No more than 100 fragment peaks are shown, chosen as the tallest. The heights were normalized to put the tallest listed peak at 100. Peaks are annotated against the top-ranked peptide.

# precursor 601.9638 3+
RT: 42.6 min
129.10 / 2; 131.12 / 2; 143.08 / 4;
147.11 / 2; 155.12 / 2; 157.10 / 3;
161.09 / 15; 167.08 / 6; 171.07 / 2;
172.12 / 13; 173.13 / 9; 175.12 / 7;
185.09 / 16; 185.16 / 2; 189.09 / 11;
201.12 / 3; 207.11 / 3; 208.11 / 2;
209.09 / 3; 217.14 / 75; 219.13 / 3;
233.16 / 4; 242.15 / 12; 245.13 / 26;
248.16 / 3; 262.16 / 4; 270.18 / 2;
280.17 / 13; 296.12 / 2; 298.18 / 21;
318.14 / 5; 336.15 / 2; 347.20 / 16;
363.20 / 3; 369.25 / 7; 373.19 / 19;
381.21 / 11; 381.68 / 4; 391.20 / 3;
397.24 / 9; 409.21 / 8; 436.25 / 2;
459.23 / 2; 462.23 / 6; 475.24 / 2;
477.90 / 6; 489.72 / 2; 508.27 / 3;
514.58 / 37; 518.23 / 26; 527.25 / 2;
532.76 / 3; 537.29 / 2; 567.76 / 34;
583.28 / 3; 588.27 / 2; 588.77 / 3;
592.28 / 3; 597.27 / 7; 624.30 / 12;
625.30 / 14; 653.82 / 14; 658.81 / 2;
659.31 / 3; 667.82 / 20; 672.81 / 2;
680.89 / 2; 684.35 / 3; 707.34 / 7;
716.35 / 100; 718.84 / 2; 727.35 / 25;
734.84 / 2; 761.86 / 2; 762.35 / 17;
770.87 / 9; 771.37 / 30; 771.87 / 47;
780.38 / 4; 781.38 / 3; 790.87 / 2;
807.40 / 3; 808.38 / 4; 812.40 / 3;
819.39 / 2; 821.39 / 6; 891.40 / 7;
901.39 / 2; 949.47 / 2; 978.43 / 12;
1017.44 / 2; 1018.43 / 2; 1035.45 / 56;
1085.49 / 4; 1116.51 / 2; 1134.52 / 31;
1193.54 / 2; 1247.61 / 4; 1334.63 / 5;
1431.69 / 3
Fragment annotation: 175.12 is y1, 347.20 is y3, 462.23 is y4, 625.30 is y5, 762.35 is y6, 381.68 is y6^2, 891.40 is y7, 978.43 is y8, 489.72 is y8^2, 1035.45 is y9, 518.23 is y9^2, 1134.52 is y10, 567.76 is y10^2, 1247.61 is y11, 624.30 is y11^2, 1334.63 is y12, 667.82 is y12^2, 1431.69 is y13, 716.35 is y13^2, 477.90 is y13^3, 245.13 is b2, 373.19 is b3, 1017.44 is y9-H2O, 1018.43 is y9-NH3, 1116.51 is y10-H2O, 658.81 is y12-H2O^2, 707.34 is y13-H2O^2, 771.37 is y14-H2O^2, 771.87 is y14-NH3^2, 217.14 is a2, 129.10 is int. VG-CO, 157.10 is int. VG, 167.08 is int. PS-H2O, 173.13 is int. SI-CO, 185.09 is int. PS, 201.12 is int. SI, 242.15 is int. LQ, 270.18 is int. IVG, 280.17 is int. PSI-H2O, 298.18 is int. PSI, 397.24 is int. PSIV, 659.31 is y12-H2O^2 M+1
Plausible peptides:
#1 MLQPSIVGSEHYDTAR (confidence 99%)
PTMs: none
Calculated mass: 1802.8621 Da
Intensity explained: 71%
Cleavages seen: 13 of 15
Taxon: Synechocystis sp.
Specificity: one end was not made by the enzyme
Residues the ladder does not order: M1-L2, T14-A15

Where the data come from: Source organism: Synechocystis sp. PCC 6803 substr. GT-S. The study aims to model the structure of the cyanobacterial phycobilisome core and its coupling to the photosystems. Isolated phycobilisome core preparations were cross-linked with an isotope-coded cross-linker, and the cross-links were identified by mass spectrometry. The cross-link restraints were combined with homology modeling. Experimental condition: treatment: BS3 chemical cross-linking. For digestion, trypsin was used. Instrument: Q Exactive HF.